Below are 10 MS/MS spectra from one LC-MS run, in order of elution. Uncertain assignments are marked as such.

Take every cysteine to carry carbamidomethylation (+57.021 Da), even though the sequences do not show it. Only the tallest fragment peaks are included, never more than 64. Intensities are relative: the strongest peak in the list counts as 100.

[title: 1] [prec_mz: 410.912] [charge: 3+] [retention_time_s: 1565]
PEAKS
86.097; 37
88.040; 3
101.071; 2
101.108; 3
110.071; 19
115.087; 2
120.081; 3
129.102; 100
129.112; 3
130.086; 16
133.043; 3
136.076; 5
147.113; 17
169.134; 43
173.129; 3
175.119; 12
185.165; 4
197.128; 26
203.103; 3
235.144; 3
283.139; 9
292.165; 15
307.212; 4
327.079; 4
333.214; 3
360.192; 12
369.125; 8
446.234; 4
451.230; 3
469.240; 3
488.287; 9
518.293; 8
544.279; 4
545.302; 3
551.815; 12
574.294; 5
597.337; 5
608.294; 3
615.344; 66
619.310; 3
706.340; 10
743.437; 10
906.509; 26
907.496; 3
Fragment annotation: y1 +K at 147.11 | y3 +SV at 333.21 | y5 +GQ at 518.29 | y6 +P at 615.34 | y7 +K at 743.44 | y8 +Y at 906.51 | y10²⁺ +PV at 551.82 | b4 at 488.29 | y1-H2O at 129.10 | y1-NH3 at 130.09 | y6-H2O at 597.34 | b3-H2O at 307.21 | a1 at 101.11 | internal-PGQ at 283.14 | internal-PVY at 360.19 | internal-PGQSV at 469.24 | imm Q at 101.07 | imm Y at 136.08
Ranking:
1) KPVYKPGQSVK (99%)
Intensity explained: 58% | Termini: one end was not made by the enzyme

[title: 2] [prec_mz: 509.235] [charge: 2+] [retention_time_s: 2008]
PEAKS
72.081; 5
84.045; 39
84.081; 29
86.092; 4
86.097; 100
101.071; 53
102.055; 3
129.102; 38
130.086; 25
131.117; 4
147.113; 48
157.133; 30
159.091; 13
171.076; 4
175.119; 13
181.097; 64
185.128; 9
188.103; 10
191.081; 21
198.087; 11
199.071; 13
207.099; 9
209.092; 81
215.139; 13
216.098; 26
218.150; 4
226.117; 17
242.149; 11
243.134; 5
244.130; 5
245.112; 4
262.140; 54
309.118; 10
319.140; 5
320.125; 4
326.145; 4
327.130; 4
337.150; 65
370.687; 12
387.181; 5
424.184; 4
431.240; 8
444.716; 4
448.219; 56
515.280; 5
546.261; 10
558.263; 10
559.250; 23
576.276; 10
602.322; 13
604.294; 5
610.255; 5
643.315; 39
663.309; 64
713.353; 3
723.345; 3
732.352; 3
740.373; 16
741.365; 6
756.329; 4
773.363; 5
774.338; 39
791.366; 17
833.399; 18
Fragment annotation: y1 +K at 147.11 | y2 +D at 262.14 | y3 +W at 448.22 | y4 +Q at 576.28 | y5 +S at 663.31 | y6 +Q at 791.37 | y7²⁺ +P at 444.72 | b6 at 756.33 | y1-H2O at 129.10 | y1-NH3 at 130.09 | y2-H2O at 244.13 | y2-NH3 at 245.11 | y4-H2O at 558.26 | y4-NH3 at 559.25 | y6-H2O at 773.36 | y6-NH3 at 774.34 | y6-H2O²⁺ at 387.18 | b2-H2O at 209.09 | b3-H2O at 337.15 | b4-H2O at 424.18 | a1 at 102.06 | internal-QS-CO at 188.10 | internal-QS-H2O at 198.09 | internal-QS at 216.10 | internal-PQ at 226.12 | imm E-H2O at 84.05 | imm K-NH3 at 84.08 | imm Q at 101.07 | imm W at 159.09
Ranking:
1) EPQSQWDK (99%)
Intensity explained: 61% | Termini: one end was not made by the enzyme

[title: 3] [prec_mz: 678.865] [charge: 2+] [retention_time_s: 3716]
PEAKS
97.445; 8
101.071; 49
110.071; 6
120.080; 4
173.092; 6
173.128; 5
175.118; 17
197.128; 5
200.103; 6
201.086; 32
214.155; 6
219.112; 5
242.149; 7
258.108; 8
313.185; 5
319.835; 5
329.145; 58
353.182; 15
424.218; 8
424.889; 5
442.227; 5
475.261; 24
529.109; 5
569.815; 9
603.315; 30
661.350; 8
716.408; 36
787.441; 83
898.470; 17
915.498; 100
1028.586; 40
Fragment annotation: y1 +R at 175.12 | y4 +SNV at 475.26 | y5 +Q at 603.32 | y6 +L at 716.41 | y7 +A at 787.44 | y8 +Q at 915.50 | y9 +I at 1028.59 | b2 +AQ(deam) at 201.09 | b3 +Q at 329.15 | b4 +I at 442.23 | y8-NH3 at 898.47 | y10-H2O²⁺ at 569.82 | b4-H2O at 424.22 | a2 at 173.09 | internal-QA at 200.10 | internal-QI-CO at 214.16 | internal-QI at 242.15 | internal-Q(deam)Q at 258.11 | internal-IQA at 313.19 | imm Q at 101.07
Ranking:
1) AQ(deam)QIQALQSNVR (98%)
Intensity explained: 88%

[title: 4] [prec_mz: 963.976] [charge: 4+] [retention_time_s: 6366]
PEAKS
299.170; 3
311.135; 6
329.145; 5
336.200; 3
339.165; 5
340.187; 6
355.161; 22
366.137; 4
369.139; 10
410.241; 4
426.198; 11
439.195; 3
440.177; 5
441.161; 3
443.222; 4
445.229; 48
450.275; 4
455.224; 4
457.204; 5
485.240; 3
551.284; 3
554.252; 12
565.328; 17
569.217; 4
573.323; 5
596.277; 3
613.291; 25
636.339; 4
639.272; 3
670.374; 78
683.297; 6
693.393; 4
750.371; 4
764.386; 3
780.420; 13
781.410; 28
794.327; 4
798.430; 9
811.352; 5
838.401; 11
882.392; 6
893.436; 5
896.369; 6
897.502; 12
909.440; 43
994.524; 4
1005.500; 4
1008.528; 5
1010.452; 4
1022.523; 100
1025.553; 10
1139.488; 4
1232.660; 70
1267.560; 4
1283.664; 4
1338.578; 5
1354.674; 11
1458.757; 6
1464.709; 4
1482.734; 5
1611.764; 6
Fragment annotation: y4 at 445.23 | y5 +K at 573.32 | y6 +P at 670.37 | y7 +Q at 798.43 | y8 +V at 897.50 | y9 +Q at 1025.55 | y12 +AQ(deam)E at 1354.67 | y13 +Q at 1482.73 | b5 at 485.24 | b6 +Q at 613.29 | b8 +PQ at 838.40 | b9 +A at 909.44 | b9²⁺ at 455.22 | b10 +L at 1022.52 | b12 +PL at 1232.66 | b14 +PE at 1458.76 | y7-H2O at 780.42 | y7-NH3 at 781.41 | y9-NH3 at 1008.53 | b10-NH3 at 1005.50 | b11-H2O²⁺ at 551.28 | a10 at 994.52 | internal-EQA-H2O at 311.14 | internal-EQA at 329.15 | internal-LPE at 340.19 | internal-PEQ at 355.16 | internal-PQAL at 410.24 | internal-PEQA at 426.20 | internal-EQAQ at 457.20 | internal-PEQAQ at 554.25 | internal-PEQAQE at 683.30
Ranking:
1) KGSPDQPQALPLPEQAQEQAQEQAQ(deam)EQVQPKPLES (75%)
2) KGSPDQPQALPLPEQAQEQAQEQAQEQ(deam)VQPKPLES (10%)
3) KGSPDQPQALPLPEQAQEQAQEQ(deam)AQEQVQPKPLES (5%)
The doubt is over which residue is modified.

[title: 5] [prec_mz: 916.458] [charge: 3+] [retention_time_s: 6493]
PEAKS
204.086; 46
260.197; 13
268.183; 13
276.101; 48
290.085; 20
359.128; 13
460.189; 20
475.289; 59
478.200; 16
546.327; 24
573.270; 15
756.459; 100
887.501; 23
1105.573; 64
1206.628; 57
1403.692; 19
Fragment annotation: y2 +LK at 260.20 | y4 +TN at 475.29 | y5 +A at 546.33 | y7 +PL at 756.46 | y8 +M at 887.50 | y10 +SM at 1105.57 | y11 +T at 1206.63 | b2 +M(ox)Q at 276.10 | b4 +TT at 478.20 | b12 at 1403.69 | b4-H2O at 460.19 | b5-H2O at 573.27
Ranking:
1) M(ox)QTTIKENVDNLHTSMMPLATNLK selected as M+1 (90%)
Intensity explained: 83%

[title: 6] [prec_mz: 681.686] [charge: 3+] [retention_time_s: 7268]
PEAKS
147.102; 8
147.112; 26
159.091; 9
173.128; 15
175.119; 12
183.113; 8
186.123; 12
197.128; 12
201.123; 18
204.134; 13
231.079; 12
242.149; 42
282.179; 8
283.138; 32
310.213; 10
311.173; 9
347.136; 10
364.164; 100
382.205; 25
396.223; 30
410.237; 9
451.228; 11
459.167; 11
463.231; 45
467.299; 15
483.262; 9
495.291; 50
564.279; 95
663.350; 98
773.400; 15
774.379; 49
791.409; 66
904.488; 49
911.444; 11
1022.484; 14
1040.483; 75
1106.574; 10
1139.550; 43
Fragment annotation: y1 +K at 147.11 | y2 +G at 204.13 | y3 +C at 364.16 | y4 +V at 463.23 | y5 +T at 564.28 | y6 +V at 663.35 | y7 +Q at 791.41 | y8 +L at 904.49 | b2 +VP at 197.13 | b3 +N at 311.17 | b4 +A at 382.21 | b5 +I at 495.29 | b9 at 911.44 | b10 +E at 1040.48 | b11 +V at 1139.55 | y2-H2O at 186.12 | y3-NH3 at 347.14 | y7-H2O at 773.40 | y7-NH3 at 774.38 | b10-H2O at 1022.48 | a5 at 467.30 | internal-IS-CO at 173.13 | internal-IS-H2O at 183.11 | internal-IS at 201.12 | internal-LQ at 242.15 | internal-PNA at 283.14 | internal-PNAI at 396.22
Ranking:
1) VPNAISVN(deam)DEVLQVTVCGK (90%)
Intensity explained: 90%

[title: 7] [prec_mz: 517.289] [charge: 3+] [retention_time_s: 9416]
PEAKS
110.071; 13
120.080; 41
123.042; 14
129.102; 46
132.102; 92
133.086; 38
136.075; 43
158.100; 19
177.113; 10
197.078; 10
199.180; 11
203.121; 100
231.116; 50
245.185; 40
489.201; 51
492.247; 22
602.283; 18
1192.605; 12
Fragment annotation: y1 +L at 132.10 | y2 +L at 245.19 | b2 +MV at 231.12 | b4 +EE at 489.20 | b5 +I at 602.28 | b10 at 1192.61 | a2 at 203.12 | internal-KYEA at 492.25 | imm Y at 136.08
Ranking:
1) MVEEIVKYEALLL (99%)
Intensity explained: 68% | Termini: one end was not made by the enzyme

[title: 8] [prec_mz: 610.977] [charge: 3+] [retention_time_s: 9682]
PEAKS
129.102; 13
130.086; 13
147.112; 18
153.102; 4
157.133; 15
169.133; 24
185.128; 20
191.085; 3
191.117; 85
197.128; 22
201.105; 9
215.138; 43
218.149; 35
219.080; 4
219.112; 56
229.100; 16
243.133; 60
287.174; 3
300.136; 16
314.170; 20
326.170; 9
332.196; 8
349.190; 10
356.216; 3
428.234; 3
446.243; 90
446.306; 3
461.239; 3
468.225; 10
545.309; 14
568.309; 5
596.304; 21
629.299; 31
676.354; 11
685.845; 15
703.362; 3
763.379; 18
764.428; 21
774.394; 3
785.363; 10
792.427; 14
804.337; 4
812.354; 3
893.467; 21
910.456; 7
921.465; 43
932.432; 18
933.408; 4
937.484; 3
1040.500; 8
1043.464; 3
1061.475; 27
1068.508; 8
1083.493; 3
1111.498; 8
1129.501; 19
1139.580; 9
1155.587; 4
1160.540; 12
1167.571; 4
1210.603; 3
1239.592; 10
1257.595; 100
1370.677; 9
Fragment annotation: y1 +K at 147.11 | y2 +A at 218.15 | y3 +M at 349.19 | y4 +P at 446.24 | y5 +V at 545.31 | y6 +M at 676.35 | y7 +S at 763.38 | y8 +F at 910.46 | y9 +E(na) at 1061.48 | y10 +V at 1160.54 | y11 +P at 1257.60 | y11²⁺ at 629.30 | y12 +I at 1370.68 | y12²⁺ at 685.85 | b2 +FA at 219.11 | b3 +L at 332.20 | b4 +E at 461.24 | b8 at 921.47 | y1-H2O at 129.10 | y1-NH3 at 130.09 | y4-H2O at 428.23 | y9-H2O at 1043.46 | y11-H2O at 1239.59 | b2-H2O at 201.11 | a2 at 191.12 | a8 at 893.47 | internal-AL-CO at 157.13 | internal-PV-CO at 169.13 | internal-AL at 185.13 | internal-SM-CO at 191.09 | internal-PV at 197.13 | internal-LE-CO at 215.14 | internal-SM at 219.08 | internal-PM at 229.10 | internal-LE at 243.13 | internal-PMA at 300.14 | internal-ALE at 314.17 | internal-LEI at 356.22
Ranking:
1) FALEIPVEFSMVPMAK, carrying a sodium ion in place of a proton (+21.982 Da) at an undetermined site (90%)

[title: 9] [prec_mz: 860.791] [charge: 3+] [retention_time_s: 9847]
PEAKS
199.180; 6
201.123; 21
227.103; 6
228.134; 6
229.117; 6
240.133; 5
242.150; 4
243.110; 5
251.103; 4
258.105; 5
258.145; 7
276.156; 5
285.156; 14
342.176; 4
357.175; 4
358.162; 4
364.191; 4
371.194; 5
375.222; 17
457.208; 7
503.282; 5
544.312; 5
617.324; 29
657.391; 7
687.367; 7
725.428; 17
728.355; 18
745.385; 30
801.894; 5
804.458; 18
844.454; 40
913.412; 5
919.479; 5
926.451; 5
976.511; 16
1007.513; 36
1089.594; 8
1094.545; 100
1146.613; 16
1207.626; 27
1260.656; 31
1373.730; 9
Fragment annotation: y2 +EK at 276.16 | y3 +V at 375.22 | y4 +Q at 503.28 | y5 +N at 617.32 | y6 +Q at 745.39 | y7 +V at 844.45 | y8 +Y at 1007.51 | y9 +S at 1094.55 | y10 +L at 1207.63 | b5 at 544.31 | b6 +L at 657.39 | b7 +F at 804.46 | b8 +N(deam) at 919.48 | b9 +G at 976.51 | b10 +L at 1089.59 | b11 +G at 1146.61 | b12 +N at 1260.66 | b13 +L at 1373.73 | b13²⁺ at 687.37 | y2-H2O at 258.15 | y6-NH3 at 728.36 | y6-H2O²⁺ at 364.19 | internal-SL at 201.12 | internal-NL at 228.13 | internal-VE at 229.12 | internal-QL at 242.15 | internal-QN at 243.11 | internal-SY at 251.10 | internal-LGN at 285.16 | internal-VQN at 342.18 | internal-QVE at 357.18
Ranking:
1) KSLSQLFN(deam)GLGNLLSYVQNQVEK (98%)
Intensity explained: 88%

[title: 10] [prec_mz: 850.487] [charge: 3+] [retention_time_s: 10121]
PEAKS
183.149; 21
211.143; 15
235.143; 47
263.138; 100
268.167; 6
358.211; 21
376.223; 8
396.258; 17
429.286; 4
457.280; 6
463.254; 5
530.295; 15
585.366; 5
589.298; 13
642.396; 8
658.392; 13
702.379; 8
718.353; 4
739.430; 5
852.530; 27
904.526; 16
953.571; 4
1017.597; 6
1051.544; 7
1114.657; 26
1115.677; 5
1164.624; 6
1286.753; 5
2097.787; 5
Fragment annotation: y5 at 530.30 | y6 +K at 658.39 | y8 +FV at 904.53 | y10 +PL at 1114.66 | y12 +AT at 1286.75 | b2 +YV at 263.14 | b3 +L at 376.22 | b4 +S at 463.25 | b9 at 1051.54 | b10 +L at 1164.62 | b3-H2O at 358.21 | a2 at 235.14 | internal-PL-CO at 183.15 | internal-PL at 211.14 | internal-PGI at 268.17 | internal-KPGI at 396.26 | internal-PLFV at 457.28 | internal-PYTLN at 589.30 | internal-PYTLNL at 702.38
Ranking:
1) YVLSPYTLNLVATPLFVKPGIPF (99%)
Intensity explained: 83% | Termini: one end was not made by the enzyme

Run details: enzyme=trypsin. These spectra were measured on Q Exactive Plus.